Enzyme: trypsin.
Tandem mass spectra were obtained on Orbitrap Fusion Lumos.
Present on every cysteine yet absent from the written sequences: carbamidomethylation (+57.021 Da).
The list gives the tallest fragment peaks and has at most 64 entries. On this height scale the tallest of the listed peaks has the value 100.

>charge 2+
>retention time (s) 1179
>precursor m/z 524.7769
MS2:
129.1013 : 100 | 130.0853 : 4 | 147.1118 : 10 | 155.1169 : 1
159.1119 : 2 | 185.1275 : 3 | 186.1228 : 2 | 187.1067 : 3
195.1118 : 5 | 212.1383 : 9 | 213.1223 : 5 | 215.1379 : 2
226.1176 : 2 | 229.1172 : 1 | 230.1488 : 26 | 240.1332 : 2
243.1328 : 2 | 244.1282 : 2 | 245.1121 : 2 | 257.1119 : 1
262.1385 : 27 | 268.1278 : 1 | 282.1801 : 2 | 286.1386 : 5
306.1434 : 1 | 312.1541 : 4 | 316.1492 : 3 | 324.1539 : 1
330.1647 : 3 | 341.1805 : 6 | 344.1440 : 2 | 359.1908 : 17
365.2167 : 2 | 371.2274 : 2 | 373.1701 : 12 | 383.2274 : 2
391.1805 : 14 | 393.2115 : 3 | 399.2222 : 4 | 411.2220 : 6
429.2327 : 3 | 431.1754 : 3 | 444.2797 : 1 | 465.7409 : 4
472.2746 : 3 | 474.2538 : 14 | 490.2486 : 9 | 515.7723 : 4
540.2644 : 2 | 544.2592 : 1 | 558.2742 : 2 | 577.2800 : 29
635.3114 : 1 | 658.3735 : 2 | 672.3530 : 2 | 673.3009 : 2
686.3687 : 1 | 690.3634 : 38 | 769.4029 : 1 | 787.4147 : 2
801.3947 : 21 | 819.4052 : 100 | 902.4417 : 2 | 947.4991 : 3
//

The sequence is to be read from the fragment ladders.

Since the precursor at m/z 524.7769 has charge 2+, its neutral mass is 1047.539 Da.

From a start of water plus a proton (19.018), the y ions read from the C-terminal end:
y1 147.1118: +128.0940 = K
y2 262.1385: +115.0267 = D
y3 391.1805: +129.0420 = E
y4 490.2486: +99.0681 = V
y5 577.2800: +87.0314 = S
y6 690.3634: +113.0834 = L/I
y7 819.4052: +129.0418 = E
y8 947.4991: +128.0939 = K
Spacing between the final y ion and MH+: 101.05 = T

b ladder from the N-terminus, baseline proton = 1.007:
b2 230.1488: +229.1415 = a mass that would fit K + T
b3 359.1908: +129.0420 = E
b4 472.2746: +113.0838 = L/I
b 658.3735: +186.0989 = a mass that would fit W, or S + V
b 787.4147: +129.0412 = E
b 902.4417: +115.0270 = D
The last b ion falls 128.09 short of MH+ minus water, which corresponds to K

Peptide: TKELSVEDK | calculated mass: 1047.545 Da. The mass differences alone cannot distinguish L from I.

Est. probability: 99%
What each peak is:
mz,ion
129.1013,y1-H2O
130.0853,y1-NH3
147.1118,y1
159.1119,int(SV-CO)
187.1067,int(SV)
212.1383,b2-H2O
213.1223,b2-NH3
215.1379,int(EL-CO)
229.1172,int(VE)
230.1488,b2
243.1328,int(EL)
244.1282,y2-H2O
245.1121,y2-NH3
262.1385,y2
312.1541,int(ELS-H2O)
316.1492,int(SVE)
330.1647,int(ELS)
341.1805,b3-H2O
344.1440,int(VED)
359.1908,b3
371.2274,int(KEL)
373.1701,y3-H2O
391.1805,y3
429.2327,int(ELSV)
431.1754,int(SVED)
444.2797,a4
465.7409,y8-NH3++
472.2746,b4
474.2538,y8++
490.2486,y4
515.7723,parent-H2O++
577.2800,y5
658.3735,b6
672.3530,y6-H2O
690.3634,y6
769.4029,b7-H2O
787.4147,b7
801.3947,y7-H2O
819.4052,y7
902.4417,b8
947.4991,y8